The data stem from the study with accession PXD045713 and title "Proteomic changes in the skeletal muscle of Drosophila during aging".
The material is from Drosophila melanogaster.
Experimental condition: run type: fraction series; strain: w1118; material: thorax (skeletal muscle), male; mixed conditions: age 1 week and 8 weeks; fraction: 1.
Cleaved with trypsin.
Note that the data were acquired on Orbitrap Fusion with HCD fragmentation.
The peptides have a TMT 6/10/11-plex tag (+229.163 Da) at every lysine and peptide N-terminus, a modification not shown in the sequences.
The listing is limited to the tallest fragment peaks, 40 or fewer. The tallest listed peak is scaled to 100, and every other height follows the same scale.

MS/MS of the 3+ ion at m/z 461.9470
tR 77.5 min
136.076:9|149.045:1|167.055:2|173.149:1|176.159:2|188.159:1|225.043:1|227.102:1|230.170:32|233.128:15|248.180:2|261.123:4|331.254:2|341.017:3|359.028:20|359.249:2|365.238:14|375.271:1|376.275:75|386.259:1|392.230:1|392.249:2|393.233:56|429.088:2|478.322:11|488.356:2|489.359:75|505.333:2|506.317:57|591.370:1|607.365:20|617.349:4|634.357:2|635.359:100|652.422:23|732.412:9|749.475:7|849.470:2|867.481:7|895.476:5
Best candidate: YLEPYLK, firm, 99%
Backbone bonds with an ion: 6 of 6 | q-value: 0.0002 | Species: Drosophila melanogaster | Precursor neutral mass: 1382.819 Da
Annotated peaks:
ion	m/z
b3	635.359
y2	489.359
y1	376.275
b2	506.317
b1	393.233
cleaved tag	230.170
y3	652.422
a3	607.365
PY-28 internal	233.128
a1	365.238
a2	478.322
imm Y	136.076
b4	732.412
a5	867.481
y4	749.475
b5	895.476
b3-18	617.349
PY internal	261.123
y1-17	359.249
EP internal	227.102